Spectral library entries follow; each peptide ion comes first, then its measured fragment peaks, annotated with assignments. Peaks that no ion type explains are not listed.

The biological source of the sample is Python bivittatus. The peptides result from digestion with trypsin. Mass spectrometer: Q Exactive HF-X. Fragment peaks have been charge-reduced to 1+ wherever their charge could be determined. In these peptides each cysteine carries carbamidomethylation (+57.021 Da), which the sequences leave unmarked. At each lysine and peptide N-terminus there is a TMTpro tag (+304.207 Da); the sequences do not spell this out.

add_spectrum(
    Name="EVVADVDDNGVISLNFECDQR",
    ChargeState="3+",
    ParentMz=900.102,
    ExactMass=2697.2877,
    mz_values=[120.081, 172.072, 173.129, 175.119, 187.071, 187.108, 201.123, 215.103, 230.077, 286.140, 286.151, 287.099, 303.178, 305.214, 315.166, 330.130, 402.126, 418.206, 434.257, 505.331, 533.326, 578.236, 632.394, 703.431, 707.277, 818.458, 854.346, 917.527, 951.363, 968.389, 1032.553, 1081.473, 1147.580, 1168.505, 1261.623, 1264.571, 1281.589, 1300.629, 1318.644, 1380.655, 1400.688, 1417.709, 1437.676],
    intensity_values=[6, 3, 4, 12, 2, 2, 4, 3, 3, 3, 4, 4, 35, 6, 2, 5, 7, 2, 11, 2, 21, 9, 38, 24, 8, 58, 14, 27, 3, 29, 14, 14, 9, 52, 5, 5, 53, 11, 100, 3, 3, 4, 4],
    ann=["imm F", "internal NG", "internal IS-CO", "y1", "internal AD", "internal DV-CO", "internal IS", "internal DV", "internal DN", "internal VAD", "y2-NH3", "internal DNG", "y2", "intact tag", "internal SLN", "internal DVD", "internal DDNG", "y3", "b1", "a2", "b2", "y4", "b3", "b4", "y5", "b5", "y6", "b6", "y7-NH3", "y7", "b7", "y8", "b8", "y9", "b9", "y10-NH3", "y10", "b10-H2O", "b10", "y11", "b11-NH3", "b11", "y12"]
)
Assignment confidence: 99%